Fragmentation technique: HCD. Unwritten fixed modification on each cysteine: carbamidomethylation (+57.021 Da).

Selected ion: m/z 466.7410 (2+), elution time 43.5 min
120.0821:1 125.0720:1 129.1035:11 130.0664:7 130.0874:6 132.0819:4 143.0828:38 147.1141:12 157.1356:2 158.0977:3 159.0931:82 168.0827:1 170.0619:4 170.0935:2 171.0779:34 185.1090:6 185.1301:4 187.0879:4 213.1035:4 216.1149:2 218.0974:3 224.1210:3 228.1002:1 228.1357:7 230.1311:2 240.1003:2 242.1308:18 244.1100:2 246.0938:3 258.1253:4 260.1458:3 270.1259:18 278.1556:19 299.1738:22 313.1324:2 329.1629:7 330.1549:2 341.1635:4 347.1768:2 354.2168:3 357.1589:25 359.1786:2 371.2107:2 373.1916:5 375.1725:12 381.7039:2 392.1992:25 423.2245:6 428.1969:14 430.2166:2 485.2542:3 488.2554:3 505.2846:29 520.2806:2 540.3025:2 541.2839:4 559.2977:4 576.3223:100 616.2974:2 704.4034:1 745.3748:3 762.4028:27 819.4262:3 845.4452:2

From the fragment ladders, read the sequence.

Charge 2+ and m/z 466.7410 put the neutral mass of the precursor at 931.467 Da.

y series, C-terminal end first, starting from the mass of water plus a proton (19.018):
y1 147.1141: +128.0963 = K
y2 278.1556: +131.0415 = M
y3 392.1992: +114.0436 = N
y4 505.2846: +113.0854 = L/I
y5 576.3223: +71.0377 = A
y6 762.4028: +186.0805 = W
Delta mass, final y ion to intact peptide (MH+): 170.07 = Q with the terminal +42.01

b ladder from the N-terminus, baseline proton = 1.007:
b1 171.0779: +170.0706 = Q with the terminal +42.01
b2 357.1589: +186.0810 = W
b3 428.1969: +71.0380 = A
b4 541.2839: +113.0870 = L/I
What is left from the last b ion to MH+ less water: 373.18 = an open gap

The spectrum matches (+42.01)-QWAINMK, whose calculated mass is 931.459 Da. The mass differences alone cannot distinguish L from I.

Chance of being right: 99%
Assignments: 576.32 y5, 159.09 immonium W, 143.08 a1, 171.08 b1, 505.28 y4, 762.40 y6, 357.16 b2, 392.20 y3, 299.17 internal AIN, 278.16 y2, 428.20 b3, 375.17 y3-NH3, 147.11 y1, 129.10 y1-H2O, 329.16 a2, 228.14 internal IN, 130.09 y1-NH3, 373.19 y6-NH3 2+, 541.28 b4, 258.13 internal WA, 185.13 internal AI, 559.30 y5-NH3, 218.10 internal NM-CO, 488.26 y4-NH3, 745.37 y6-NH3, 260.15 y2-H2O, 485.25 internal WAIN, 246.09 internal NM, 430.22 internal AINM, 157.14 internal AI-CO, 359.18 internal INM, 371.21 internal WAI, 381.70 y6 2+, 230.13 internal WA-CO